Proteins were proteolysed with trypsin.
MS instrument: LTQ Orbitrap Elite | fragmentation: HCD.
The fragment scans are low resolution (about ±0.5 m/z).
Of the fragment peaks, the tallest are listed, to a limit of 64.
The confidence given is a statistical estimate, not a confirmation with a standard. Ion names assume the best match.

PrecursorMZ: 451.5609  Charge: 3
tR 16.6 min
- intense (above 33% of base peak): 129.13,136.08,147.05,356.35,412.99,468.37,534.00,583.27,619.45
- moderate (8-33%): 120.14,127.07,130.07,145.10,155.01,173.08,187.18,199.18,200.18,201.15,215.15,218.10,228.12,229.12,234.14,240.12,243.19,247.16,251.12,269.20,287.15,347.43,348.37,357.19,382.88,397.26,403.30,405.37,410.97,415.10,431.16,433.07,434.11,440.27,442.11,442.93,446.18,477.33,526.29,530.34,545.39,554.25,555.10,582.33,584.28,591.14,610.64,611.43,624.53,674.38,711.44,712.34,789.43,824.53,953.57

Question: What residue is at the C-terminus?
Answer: The residue is lysine (K).

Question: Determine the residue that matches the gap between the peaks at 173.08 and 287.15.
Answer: Between the peaks lies a gap of 114.07, matching asparagine (N), for which the residue mass is 114.04.

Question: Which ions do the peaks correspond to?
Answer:
  147.05 y1
  234.14 y2
  397.26 y3
  199.18 y3^2+
  526.29 y4
  583.27 y5
  711.44 y6
  356.35 y6^2+
  824.53 y7
  412.99 y7^2+
  953.57 y8
  477.33 y8^2+
  534.00 y9^2+
  591.14 y10^2+
  619.45 y11^2+
  173.08 b2
  287.15 b3
  129.13 y1-18
  468.37 y8-18^2+
  155.01 b2-18
  405.37 b8-18^2+
  145.10 a2
  136.08 imm Y
  584.28 y5 isotope
  712.34 y6 isotope

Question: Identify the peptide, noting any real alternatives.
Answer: DGNLEIKGEYSK (confidence 0.99)

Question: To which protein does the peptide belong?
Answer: Anthranilate synthase component 1 (trpE, B8I0U7, Ruminiclostridium cellulolyticum), residues 76 to 87.

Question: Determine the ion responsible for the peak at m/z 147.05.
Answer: m/z 147.05 is assigned as y1, that is, the last residue (K), charge 1+.